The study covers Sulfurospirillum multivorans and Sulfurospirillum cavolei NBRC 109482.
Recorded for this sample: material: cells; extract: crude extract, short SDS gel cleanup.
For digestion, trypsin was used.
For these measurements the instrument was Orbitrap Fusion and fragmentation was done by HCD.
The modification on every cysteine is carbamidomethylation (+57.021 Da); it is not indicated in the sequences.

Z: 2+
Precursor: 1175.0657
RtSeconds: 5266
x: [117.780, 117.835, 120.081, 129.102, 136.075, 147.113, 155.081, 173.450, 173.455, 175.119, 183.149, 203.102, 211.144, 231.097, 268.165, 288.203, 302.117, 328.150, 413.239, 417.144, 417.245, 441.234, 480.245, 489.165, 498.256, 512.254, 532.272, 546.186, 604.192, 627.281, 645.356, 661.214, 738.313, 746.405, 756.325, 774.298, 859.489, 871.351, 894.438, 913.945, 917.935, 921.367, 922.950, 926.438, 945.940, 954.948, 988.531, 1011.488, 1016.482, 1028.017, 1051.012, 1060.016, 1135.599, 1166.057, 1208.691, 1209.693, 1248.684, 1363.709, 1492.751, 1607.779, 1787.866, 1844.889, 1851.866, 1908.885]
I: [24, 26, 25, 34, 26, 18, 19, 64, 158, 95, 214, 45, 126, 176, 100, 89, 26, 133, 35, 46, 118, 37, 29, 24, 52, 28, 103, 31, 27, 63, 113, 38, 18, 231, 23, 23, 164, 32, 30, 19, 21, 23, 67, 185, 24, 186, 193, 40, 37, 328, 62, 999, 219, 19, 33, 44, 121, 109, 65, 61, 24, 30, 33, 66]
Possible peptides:
1. TEPIGPM[Oxidation]DEDLFELTLDEIR	0.99
Mods: oxidation on M7 | Molecular formula: C102H161N23O38S | Theoretical neutral mass: 2348.1094 Da | Mass error: +3.2 ppm | Explained intensity: 88% | Backbone bonds with an ion: 17 of 19 | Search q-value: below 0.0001 | Protein: Glutamine synthetase (glnA, A0AA86E056) | Residues: 393-412 | Measured neutral mass: 2348.117 Da
Labelled peaks:
175.119 → y(1)
288.203 → y(2)
417.245 → y(3)
532.272 → y(4)
645.356 → y(5)
746.405 → y(6)
859.489 → y(7)
988.531 → y(8)
1135.599 → y(9)
1248.684 → y(10)
1363.709 → y(11)
1492.751 → y(12)
1607.779 → y(13)
1851.866 → y(15)
926.438 → y(15) 2+
1908.885 → y(16)
954.948 → y(16) 2+
1011.488 → y(17) 2+
1060.016 → y(18) 2+
231.097 → b(2)
328.150 → b(3)
441.234 → b(4)
498.256 → b(5)
1787.866 → y(15)-CH4SO
894.438 → y(15)-CH4SO 2+
1844.889 → y(16)-CH4SO
922.950 → y(16)-CH4SO 2+
945.940 → y(16)-H2O 2+
1028.017 → y(18)-CH4SO 2+
1051.012 → y(18)-H2O 2+
480.245 → b(5)-H2O
203.102 → a(2)
413.239 → a(4)
1166.057 → parent-H2O 2+
155.081 → GP internal
183.149 → PI-CO internal
211.144 → PI internal
268.165 → PIG internal
302.117 → GPM[Oxidation] internal
417.144 → GPM[Oxidation]D internal
489.165 → PM[Oxidation]DE internal
512.254 → PIGPM[Oxidation] internal
604.192 → PM[Oxidation]DED internal
627.281 → PIGPM[Oxidation]D internal
120.081 → F immonium